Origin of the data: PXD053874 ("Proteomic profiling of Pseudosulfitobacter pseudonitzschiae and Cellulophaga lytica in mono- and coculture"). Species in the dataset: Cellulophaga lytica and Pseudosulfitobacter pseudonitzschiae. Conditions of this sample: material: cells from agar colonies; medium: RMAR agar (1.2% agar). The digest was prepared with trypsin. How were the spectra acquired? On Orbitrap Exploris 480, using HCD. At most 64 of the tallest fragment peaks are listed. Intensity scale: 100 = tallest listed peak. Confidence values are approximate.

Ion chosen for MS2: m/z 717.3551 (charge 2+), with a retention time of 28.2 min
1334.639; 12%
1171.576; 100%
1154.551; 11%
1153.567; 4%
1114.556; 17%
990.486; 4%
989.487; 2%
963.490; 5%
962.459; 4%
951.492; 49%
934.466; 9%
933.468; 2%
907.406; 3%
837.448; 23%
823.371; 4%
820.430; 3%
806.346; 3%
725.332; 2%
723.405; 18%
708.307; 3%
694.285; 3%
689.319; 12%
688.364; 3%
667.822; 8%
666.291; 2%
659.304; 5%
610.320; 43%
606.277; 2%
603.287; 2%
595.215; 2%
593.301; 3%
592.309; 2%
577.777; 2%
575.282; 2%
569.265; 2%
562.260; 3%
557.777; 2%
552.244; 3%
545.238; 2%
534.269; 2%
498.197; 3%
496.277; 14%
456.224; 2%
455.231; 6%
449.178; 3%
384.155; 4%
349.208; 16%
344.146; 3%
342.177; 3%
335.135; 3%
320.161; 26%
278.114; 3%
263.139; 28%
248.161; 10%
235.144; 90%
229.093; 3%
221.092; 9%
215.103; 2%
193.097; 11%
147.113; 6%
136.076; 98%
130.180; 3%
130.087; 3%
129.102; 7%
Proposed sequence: VYGYNNINFTTK
Assignment confidence: 99%
Modifications: none
Formula: C66H96N16O20
Calculated monoisotopic mass: 1432.6987 Da
Precursor error: -2.1 ppm
Intensity explained: 88%
Cleavages seen: 11 of 11
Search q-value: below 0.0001
Organism: Cellulophaga lytica
Neutral mass: 1432.696 Da
Order not fixed by the main ion series: none
Ion assignments:
m/z 147.113: y1
m/z 248.161: y2
m/z 349.208: y3
m/z 496.277: y4
m/z 610.320: y5
m/z 723.405: y6
m/z 837.448: y7
m/z 951.492: y8
m/z 1114.556: y9
m/z 557.777: y9++
m/z 1171.576: y10
m/z 1334.639: y11
m/z 667.822: y11++
m/z 263.139: b2
m/z 320.161: b3
m/z 129.102: y1-H2O
m/z 130.087: y1-NH3
m/z 592.309: y5-H2O
m/z 934.466: y8-NH3
m/z 1153.567: y10-H2O
m/z 1154.551: y10-NH3
m/z 577.777: y10-NH3++
m/z 659.304: y11-NH3++
m/z 694.285: b6-NH3
m/z 235.144: a2
m/z 193.097: internal YG-CO
m/z 221.092: internal YG
m/z 229.093: internal NN
m/z 278.114: internal YN
m/z 335.135: internal GYN
m/z 342.177: internal NNI
m/z 384.155: internal YGY
m/z 449.178: internal GYNN
m/z 456.224: internal NNIN
m/z 498.197: internal YGYN
m/z 136.076: Y immonium